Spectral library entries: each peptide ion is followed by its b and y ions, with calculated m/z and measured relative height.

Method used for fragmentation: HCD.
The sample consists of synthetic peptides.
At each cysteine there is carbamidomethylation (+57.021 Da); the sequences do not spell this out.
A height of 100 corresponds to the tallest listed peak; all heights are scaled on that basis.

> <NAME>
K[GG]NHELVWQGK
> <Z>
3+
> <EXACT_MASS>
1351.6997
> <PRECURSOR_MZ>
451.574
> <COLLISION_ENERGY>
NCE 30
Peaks
147.113 ... 13 (y1)
204.134 ... 33 (y2)
259.640 ... 5 (y4^2)
309.174 ... 4 (y5^2)
312.148 ... 3 (b4^2)
332.193 ... 27 (y3)
368.690 ... 4 (b5^2)
494.247 ... 6 (b3)
498.767 ... 17 (y8^2)
518.272 ... 100 (y4)
555.788 ... 16 (y9^2)
617.341 ... 52 (y5)
623.290 ... 6 (b4)
730.425 ... 28 (y6)
736.374 ... 5 (b5)
835.442 ... 6 (b6)
859.467 ... 12 (y7)
996.526 ... 10 (y8)
1110.569 ... 4 (y9)
//

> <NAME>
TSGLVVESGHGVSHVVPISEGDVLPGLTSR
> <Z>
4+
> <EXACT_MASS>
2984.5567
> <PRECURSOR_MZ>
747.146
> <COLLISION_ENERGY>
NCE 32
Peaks
175.119 ... 2 (y1)
189.087 ... 4 (b2)
246.108 ... 3 (b3)
315.682 ... 34 (y6^2)
359.193 ... 5 (b4)
363.199 ... 4 (y3)
372.224 ... 3 (y7^2)
458.261 ... 4 (b5)
476.283 ... 3 (y4)
484.246 ... 1 (b10^2)
533.304 ... 13 (y5)
630.357 ... 100 (y6)
674.336 ... 4 (b14^2)
723.870 ... 5 (b15^2)
743.441 ... 13 (y7)
773.404 ... 11 (b8)
821.931 ... 2 (b17^2)
842.509 ... 2 (y8)
878.473 ... 5 (b18^2)
921.989 ... 2 (b19^2)
957.536 ... 1 (y9)
967.484 ... 1 (b10)
986.510 ... 2 (b20^2)
1014.558 ... 2 (y10)
1015.021 ... 1 (b21^2)
1072.535 ... 28 (b22^2)
1122.069 ... 7 (b23^2)
1123.574 ... 3 (b12)
1446.734 ... 2 (b15)
1545.802 ... 12 (b16)
//

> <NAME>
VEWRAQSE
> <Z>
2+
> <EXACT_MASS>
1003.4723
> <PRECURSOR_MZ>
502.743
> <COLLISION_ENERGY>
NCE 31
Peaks
148.060 ... 14 (y1)
229.118 ... 34 (b2)
235.092 ... 24 (y2)
385.701 ... 1 (b6^2)
571.299 ... 5 (b4)
590.289 ... 11 (y5)
642.336 ... 4 (b5)
770.394 ... 21 (b6)
776.369 ... 100 (y6)
857.426 ... 6 (b7)
905.411 ... 33 (y7)
//

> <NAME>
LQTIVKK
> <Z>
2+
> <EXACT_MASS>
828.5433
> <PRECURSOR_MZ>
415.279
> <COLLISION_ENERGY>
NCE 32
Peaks
147.113 ... 41 (y1)
242.150 ... 44 (b2)
275.208 ... 54 (y2)
343.198 ... 8 (b3)
374.276 ... 28 (y3)
487.360 ... 8 (y4)
588.408 ... 100 (y5)
716.466 ... 9 (y6)
//

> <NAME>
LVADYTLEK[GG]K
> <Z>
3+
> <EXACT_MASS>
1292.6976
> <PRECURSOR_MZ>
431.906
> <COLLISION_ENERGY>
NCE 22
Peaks
147.113 ... 40 (y1)
213.160 ... 56 (b2)
316.192 ... 18 (y4^2)
366.716 ... 5 (y5^2)
389.251 ... 28 (y2)
399.224 ... 12 (b4)
448.248 ... 41 (y6^2)
505.761 ... 17 (y7^2)
518.293 ... 92 (y3)
541.280 ... 100 (y8^2)
562.287 ... 19 (b5)
590.814 ... 39 (y9^2)
631.377 ... 87 (y4)
663.335 ... 21 (b6)
732.425 ... 40 (y5)
895.488 ... 18 (y6)
1010.515 ... 10 (y7)
//

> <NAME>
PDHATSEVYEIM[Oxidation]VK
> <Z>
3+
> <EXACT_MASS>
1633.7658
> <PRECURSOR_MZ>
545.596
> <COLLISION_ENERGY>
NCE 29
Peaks
147.113 ... 15 (y1)
246.181 ... 10 (y2)
261.619 ... 2 (b5^2)
305.135 ... 2 (b6^2)
350.146 ... 9 (b3)
369.656 ... 26 (b7^2)
393.217 ... 17 (y3)
399.707 ... 22 (y6^2)
419.190 ... 11 (b8^2)
421.183 ... 12 (b4)
500.722 ... 2 (b9^2)
506.301 ... 51 (y4)
522.231 ... 14 (b5)
565.243 ... 3 (b10^2)
609.263 ... 11 (b6)
635.343 ... 70 (y5)
738.305 ... 100 (b7)
798.407 ... 93 (y6)
837.374 ... 50 (b8)
897.475 ... 11 (y7)
1000.437 ... 5 (b9)
1129.480 ... 2 (b10)
//

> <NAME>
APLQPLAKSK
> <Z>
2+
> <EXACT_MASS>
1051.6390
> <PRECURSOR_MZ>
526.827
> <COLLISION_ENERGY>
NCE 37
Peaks
147.113 ... 6 (y1)
169.097 ... 38 (b2)
234.145 ... 16 (y2)
282.181 ... 37 (b3)
322.211 ... 2 (y6^2)
362.240 ... 14 (y3)
410.240 ... 8 (b4)
433.277 ... 16 (y4)
491.308 ... 13 (y9^2)
546.361 ... 6 (y5)
620.377 ... 3 (b6)
643.414 ... 100 (y6)
771.472 ... 7 (y7)
884.556 ... 16 (y8)
981.609 ... 2 (y9)
//